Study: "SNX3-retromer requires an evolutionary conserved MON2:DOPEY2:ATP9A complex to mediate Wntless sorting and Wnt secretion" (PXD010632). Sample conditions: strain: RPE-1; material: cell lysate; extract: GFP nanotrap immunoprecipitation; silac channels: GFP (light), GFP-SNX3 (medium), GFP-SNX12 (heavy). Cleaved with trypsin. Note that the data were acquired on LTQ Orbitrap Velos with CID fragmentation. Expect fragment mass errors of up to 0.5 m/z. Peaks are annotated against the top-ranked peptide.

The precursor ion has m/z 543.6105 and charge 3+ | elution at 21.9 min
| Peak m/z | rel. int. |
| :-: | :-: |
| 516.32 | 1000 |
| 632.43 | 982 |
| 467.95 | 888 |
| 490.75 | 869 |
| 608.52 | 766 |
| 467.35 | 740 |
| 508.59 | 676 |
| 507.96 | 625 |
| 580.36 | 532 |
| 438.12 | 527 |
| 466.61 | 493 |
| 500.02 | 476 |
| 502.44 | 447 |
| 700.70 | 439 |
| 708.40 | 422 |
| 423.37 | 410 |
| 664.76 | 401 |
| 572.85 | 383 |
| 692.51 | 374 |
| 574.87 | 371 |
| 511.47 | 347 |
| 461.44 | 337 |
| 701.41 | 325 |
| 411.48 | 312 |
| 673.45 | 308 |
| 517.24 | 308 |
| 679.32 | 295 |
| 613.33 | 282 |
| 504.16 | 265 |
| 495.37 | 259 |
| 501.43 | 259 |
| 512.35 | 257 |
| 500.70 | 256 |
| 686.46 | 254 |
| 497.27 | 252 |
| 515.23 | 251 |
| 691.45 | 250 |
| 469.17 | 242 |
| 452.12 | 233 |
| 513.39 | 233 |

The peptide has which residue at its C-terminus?
Lysine (K)

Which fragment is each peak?
| m/z | ion |
|---|---|
| 467.35 | y4 |
| 580.36 | y5 |
| 708.40 | y6 |
| 423.37 | y7++ |
| 574.87 | y10++ |
| 632.43 | y11++ |
| 500.70 | y13+++ |
| 461.44 | b8++ |
| 691.45 | y6-NH3 |
| 679.32 | b6-H2O |
| 452.12 | b8-H2O++ |

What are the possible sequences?
EVHDSESHQLALQK[+8.0142] (confident)